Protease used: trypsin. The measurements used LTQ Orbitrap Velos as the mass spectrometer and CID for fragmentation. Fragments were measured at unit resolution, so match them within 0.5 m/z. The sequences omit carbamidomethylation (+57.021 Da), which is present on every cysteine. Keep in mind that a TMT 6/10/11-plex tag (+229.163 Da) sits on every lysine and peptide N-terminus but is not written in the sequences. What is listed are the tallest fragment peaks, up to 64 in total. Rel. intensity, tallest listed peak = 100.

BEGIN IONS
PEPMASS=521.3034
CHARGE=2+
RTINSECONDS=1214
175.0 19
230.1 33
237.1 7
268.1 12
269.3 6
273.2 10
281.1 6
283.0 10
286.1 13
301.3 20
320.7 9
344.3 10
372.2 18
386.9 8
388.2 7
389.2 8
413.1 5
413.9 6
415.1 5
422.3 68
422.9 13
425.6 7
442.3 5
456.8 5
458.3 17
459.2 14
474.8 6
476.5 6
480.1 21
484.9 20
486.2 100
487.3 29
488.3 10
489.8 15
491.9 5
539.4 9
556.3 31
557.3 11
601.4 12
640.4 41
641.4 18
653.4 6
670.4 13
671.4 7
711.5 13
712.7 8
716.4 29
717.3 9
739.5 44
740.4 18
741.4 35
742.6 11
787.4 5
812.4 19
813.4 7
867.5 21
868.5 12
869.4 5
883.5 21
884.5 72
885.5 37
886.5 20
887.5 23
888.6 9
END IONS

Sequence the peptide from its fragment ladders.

Taking the precursor at m/z 521.3034 with its charge of 2+, we get a neutral mass of 1040.592 Da.

y series, reading in from the C-terminus, initial value water plus a proton (19.018):
y1 175.0: +156.0 = R
y(n) 556.3: +381.3 = a gap (residues unknown)
y(n) 670.4: +114.1 = N
y(n) 741.4: +71.0 = A
The gap from the last y ion to the whole peptide (MH+) is 300.2, which corresponds to A with the terminal +229.16

b ladder (N-terminus first), start = proton (1.007):
b1 301.3: +300.3 = A with the terminal +229.16
b2 372.2: +70.9 = A
b3 486.2: +114.0 = N
b5 640.4: +154.2 = tentatively G + P, order unknown
b6 739.5: +99.1 = V
b7 867.5: +128.0 = Q
Delta mass, final b ion to full peptide (MH+ minus water): 156.1 = R

These singly charged ions give only part of the sequence: AAN[154.2]VQR.

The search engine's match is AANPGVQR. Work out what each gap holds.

PG weighs 154.074, for the gap of 154.2.
Calculated mass 1040.593 Da; observed 1040.592 Da.

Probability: 0.99
Peaks accounted for:
b3 486.2
b6 739.5
b5 640.4
y7 741.4
y4^2 230.1
y5 556.3
b3 13C 487.3
b7 867.5
b1 301.3
y1 175.0
b5 13C 641.4
b6 13C 740.4
b2 372.2
a3 458.3
y6 670.4
a6 711.5
y2-NH3 286.1
b7 13C 868.5
y5 13C 557.3
y7 13C 742.6
a1 273.2
a2 344.3
y6 13C 671.4
y6-NH3 653.4
y4-NH3 442.3